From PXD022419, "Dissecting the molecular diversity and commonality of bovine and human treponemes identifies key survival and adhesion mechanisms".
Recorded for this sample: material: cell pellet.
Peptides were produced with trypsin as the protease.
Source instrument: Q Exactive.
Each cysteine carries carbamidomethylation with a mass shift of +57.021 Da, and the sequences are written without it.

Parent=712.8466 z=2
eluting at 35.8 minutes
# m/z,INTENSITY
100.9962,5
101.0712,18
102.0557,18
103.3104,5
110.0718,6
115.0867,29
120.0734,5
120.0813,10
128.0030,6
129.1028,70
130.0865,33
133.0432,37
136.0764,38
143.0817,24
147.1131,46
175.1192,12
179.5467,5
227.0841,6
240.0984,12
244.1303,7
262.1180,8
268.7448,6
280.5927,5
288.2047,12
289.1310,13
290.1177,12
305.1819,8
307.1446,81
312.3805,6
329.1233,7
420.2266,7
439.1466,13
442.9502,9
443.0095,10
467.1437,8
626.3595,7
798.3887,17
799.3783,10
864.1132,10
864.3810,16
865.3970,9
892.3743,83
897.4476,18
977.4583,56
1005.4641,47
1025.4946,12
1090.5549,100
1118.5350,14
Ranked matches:
- AAEQQVGGELICK, carrying a sodium ion in place of a proton (+21.982 Da) at an undetermined site: 90%
Source protein: Small ribosomal subunit protein uS8 (rpsH, A0A0B7GXN3)
Peak assignments:
mz,ion
101.0712,imm(Q)
102.0557,imm(E)
115.0867,a2
129.1028,y1-H2O
130.0865,y1-NH3
133.0432,imm(C(cam))
143.0817,b2
147.1131,y1
244.1303,a3
289.1310,y2-H2O
290.1177,y2-NH3
307.1446,y2
420.2266,y3
798.3887,y7
864.3810,a9
892.3743,b9
897.4476,y8
1005.4641,b10
1025.4946,y9
1090.5549,a11
1118.5350,b11